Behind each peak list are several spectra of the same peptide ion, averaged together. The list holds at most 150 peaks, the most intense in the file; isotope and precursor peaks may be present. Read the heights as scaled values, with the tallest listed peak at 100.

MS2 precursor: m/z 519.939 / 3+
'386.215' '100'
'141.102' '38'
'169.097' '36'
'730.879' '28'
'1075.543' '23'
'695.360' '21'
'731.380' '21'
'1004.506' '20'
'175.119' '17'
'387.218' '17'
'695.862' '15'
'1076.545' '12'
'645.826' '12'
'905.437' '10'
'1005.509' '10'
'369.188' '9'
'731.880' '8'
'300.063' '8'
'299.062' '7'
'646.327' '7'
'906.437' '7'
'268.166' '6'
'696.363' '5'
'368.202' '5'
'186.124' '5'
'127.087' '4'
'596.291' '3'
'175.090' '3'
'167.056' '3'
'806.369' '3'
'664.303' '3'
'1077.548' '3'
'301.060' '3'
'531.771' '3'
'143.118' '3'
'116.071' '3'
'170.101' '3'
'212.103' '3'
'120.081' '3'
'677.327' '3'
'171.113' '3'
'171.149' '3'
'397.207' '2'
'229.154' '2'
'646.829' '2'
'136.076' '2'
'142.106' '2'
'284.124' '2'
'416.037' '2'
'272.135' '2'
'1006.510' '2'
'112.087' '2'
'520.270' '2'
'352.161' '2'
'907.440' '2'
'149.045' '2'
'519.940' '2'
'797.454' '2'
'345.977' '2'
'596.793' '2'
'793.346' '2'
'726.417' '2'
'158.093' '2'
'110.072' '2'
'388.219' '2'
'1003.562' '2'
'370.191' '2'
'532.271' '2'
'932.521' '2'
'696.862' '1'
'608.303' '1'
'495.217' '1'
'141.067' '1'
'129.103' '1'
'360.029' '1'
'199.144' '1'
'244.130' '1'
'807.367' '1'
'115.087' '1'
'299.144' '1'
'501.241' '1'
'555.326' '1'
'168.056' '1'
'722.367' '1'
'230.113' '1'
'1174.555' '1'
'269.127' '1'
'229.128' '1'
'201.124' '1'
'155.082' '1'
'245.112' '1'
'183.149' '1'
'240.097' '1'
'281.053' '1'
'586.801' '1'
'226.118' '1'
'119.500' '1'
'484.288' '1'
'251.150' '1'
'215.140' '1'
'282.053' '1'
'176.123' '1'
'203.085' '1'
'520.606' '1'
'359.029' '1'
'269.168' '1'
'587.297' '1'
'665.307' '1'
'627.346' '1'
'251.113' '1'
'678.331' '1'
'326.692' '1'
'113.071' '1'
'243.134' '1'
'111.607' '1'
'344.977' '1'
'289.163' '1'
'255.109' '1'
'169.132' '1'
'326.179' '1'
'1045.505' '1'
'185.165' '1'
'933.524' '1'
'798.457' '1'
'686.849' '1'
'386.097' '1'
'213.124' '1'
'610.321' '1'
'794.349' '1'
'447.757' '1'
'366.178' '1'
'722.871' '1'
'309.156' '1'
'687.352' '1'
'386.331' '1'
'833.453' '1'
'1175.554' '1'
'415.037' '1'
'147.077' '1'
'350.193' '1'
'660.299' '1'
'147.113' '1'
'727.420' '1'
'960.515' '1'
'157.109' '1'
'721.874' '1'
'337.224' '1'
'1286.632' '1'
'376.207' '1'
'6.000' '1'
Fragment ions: imm R-NH3 112.087; imm Y 136.076; a2 141.102; a2 M+1 142.106; internal AV-CO 143.118; y1-H2O 157.109; y1-NH3 158.093; b2 169.097; b2 M+1 170.101; internal AV 171.113; internal VV-CO 171.149; y1 175.119; y1 M+1 176.123; internal VV 199.144; internal PN 212.103; internal LE-CO 215.140; internal LE 243.134; b3 268.166; b3 M+1 269.168; y2-NH3 272.135; y2 289.163; b6(2+) 326.692; y3-H2O 368.202; y3-NH3 369.188; y3-NH3 M+1 370.191; y3 386.215; y3 M+1 387.218; y3 M+2 388.219; b8(2+) 447.757; internal VVER 484.288; y4 501.241; p(3+) 519.940; p(3+) M+1 520.270; p(3+) M+2 520.606; y8(2+) 531.771; y8(2+) M+1 532.271; b10(2+) 586.801; b10(2+) M+1 587.297; y9(2+) 596.291; y9(2+) M+1 596.793; y10(2+) 645.826; y10(2+) M+1 646.327; y10(2+) M+2 646.829; y5 664.303; y5 M+1 665.307; y11-NH3(2+) 686.849; y11-NH3(2+) M+1 687.352; y11(2+) 695.360; y11(2+) M+1 695.862; y11(2+) M+2 696.363; y11(2+) M+3 696.862; y12-H2O(2+) 721.874; y12-NH3(2+) 722.367; y12-NH3(2+) M+1 722.871; y12(2+) 730.879; y12(2+) M+1 731.380; y12(2+) M+2 731.880; y6 793.346; y6 M+1 794.349; y8-NH3 1045.505; y9-NH3 1174.555; y9-NH3 M+1 1175.554
Top hit: PAVVERLEYDPNR
Match confidence: 0.99
Competing matches: none
Modified residues: none
Formula: C68H108N20O22
Protein match: Large ribosomal subunit protein uL2 (rplB, P60422)
Location: 75-87
Organism: Escherichia coli

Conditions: Sample species: Escherichia coli. Fragmentation technique: HCD.